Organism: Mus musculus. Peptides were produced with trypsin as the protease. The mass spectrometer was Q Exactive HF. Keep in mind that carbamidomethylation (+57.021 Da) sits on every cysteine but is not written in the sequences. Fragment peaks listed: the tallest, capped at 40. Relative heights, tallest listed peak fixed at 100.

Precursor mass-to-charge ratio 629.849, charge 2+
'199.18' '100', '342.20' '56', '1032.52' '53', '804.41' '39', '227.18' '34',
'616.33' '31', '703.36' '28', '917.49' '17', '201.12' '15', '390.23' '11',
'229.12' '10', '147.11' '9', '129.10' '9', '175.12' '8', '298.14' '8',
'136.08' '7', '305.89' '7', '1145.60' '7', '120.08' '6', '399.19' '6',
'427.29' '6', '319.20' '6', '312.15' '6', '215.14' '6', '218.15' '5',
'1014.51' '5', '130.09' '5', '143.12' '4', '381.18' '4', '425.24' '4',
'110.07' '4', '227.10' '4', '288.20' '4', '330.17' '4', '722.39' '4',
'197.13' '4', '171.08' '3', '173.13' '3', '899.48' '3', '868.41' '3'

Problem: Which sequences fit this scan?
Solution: LLN[+0.9840]LTSPEATAK (0.99)

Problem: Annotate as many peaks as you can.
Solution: 129.10 is y1-H2O, 130.09 is y1-NH3, 147.11 is y1, 197.13 is int(LT-H2O), 199.18 is a2, 201.12 is y2-NH3, 215.14 is int(LT), 218.15 is y2, 227.10 is int(PE), 227.18 is b2, 229.12 is int(LN[+0.9840]), 298.14 is int(PEA), 312.15 is int(N[+0.9840]LT-H2O), 319.20 is y3, 330.17 is int(N[+0.9840]LT), 342.20 is b3, 390.23 is y4, 399.19 is int(PEAT), 616.33 is y6, 703.36 is y7, 804.41 is y8, 899.48 is y9-H2O, 917.49 is y9, 1014.51 is y10-H2O, 1032.52 is y10, 1145.60 is y11

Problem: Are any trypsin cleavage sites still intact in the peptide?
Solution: It has none.

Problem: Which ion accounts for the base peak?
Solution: Ion a2 is the peak at m/z 199.18: the first 2 residues (LL), charge 1+, minus CO.

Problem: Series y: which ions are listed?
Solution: y1, y2, y3, y4, y6, y7, y8, y9, y10 and y11.

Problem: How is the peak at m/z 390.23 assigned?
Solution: Peak m/z 390.23 -> y4: the last 4 residues (ATAK), charge 1+.